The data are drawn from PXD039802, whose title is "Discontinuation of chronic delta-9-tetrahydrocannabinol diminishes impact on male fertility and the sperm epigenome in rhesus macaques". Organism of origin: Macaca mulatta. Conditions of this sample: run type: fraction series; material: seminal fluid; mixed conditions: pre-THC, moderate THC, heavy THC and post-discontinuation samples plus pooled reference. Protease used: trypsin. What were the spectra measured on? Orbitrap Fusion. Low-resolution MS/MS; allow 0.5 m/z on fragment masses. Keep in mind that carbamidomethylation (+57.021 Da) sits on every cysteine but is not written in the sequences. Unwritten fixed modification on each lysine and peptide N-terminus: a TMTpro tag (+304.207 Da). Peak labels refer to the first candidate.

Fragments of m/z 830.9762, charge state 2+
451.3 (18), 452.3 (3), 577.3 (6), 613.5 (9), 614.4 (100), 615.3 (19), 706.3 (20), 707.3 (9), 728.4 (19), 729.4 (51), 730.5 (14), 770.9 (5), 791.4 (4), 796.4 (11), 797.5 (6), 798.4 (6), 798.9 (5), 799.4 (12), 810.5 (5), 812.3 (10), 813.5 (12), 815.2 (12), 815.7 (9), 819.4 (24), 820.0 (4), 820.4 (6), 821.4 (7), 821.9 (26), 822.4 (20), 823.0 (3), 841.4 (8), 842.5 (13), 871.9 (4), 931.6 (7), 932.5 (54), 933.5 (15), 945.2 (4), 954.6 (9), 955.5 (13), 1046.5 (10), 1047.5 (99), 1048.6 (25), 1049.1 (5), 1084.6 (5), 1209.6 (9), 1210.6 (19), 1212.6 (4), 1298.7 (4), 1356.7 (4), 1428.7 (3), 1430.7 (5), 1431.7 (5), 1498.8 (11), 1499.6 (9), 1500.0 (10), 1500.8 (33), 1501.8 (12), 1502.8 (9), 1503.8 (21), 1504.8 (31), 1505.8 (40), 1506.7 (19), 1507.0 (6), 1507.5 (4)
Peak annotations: y1 at 451.3 | y2 at 614.4 | y3 at 729.4 | y4 at 842.5 | y5 at 955.5 | y6 at 1084.6 | y7 at 1212.6 | b3 at 577.3 | b4 at 706.3 | b5 at 819.4 | b6 at 932.5 | b7 at 1047.5 | b8 at 1210.6 | a5 at 791.4 | precursor-18^2+ at 821.9 | y1 isotope at 452.3 | y2 isotope at 615.3 | b4 isotope at 707.3 | y3 isotope at 730.5 | b6 isotope at 933.5 | b7 isotope at 1048.6
Sequences that fit:
#1 GSQELLN(deam)YK, confident
Elemental formula: C62[13C]14H123N13[15N]4O23
Matched intensity: 55%
Backbone bonds with an ion: 7 of 8
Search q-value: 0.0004
Precursor neutral mass: 1659.938 Da
Order not shown by the fragments: G1-S2